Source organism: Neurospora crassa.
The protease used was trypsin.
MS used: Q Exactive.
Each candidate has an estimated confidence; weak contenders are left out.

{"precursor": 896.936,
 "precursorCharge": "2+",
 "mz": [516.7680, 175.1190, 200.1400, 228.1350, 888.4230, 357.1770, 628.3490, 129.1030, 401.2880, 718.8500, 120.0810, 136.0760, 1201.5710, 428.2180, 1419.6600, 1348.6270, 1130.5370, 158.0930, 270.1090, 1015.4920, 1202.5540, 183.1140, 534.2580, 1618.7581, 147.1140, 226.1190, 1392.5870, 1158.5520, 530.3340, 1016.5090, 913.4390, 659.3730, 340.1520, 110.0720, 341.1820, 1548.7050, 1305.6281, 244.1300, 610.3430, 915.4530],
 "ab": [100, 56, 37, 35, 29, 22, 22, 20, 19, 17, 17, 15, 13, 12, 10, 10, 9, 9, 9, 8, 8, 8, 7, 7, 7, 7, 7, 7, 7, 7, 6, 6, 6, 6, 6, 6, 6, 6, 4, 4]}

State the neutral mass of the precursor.
Take the m/z, subtract 1.00728, multiply what remains by 2, and you get 1791.857 Da.

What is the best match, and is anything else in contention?
- NLEAFADC[+57.0215]GREELIR, 99%

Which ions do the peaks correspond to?
immonium F	120.0810
y1-NH3	158.0930
y1	175.1190
a2	200.1400
b2	228.1350
b3-NH3	340.1520
b3	357.1770
y3	401.2880
b4	428.2180
y8++	516.7680
y4	530.3340
y5	659.3730
y12++	718.8500
prec-NH3++	888.4230
y8-NH3	1015.4920
y9-NH3	1130.5370
y10-NH3	1201.5710
y11-NH3	1348.6270
b12	1392.5870
y12-NH3	1419.6600
y13-NH3	1548.7050
b14	1618.7581

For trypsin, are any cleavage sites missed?
missed=1; after R10.

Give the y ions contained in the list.
y1, y3, y4, y5, y8 and y12.

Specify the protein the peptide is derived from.
Proteasome subunit alpha type (pca-6, Q1K6X9), residues 175 to 189.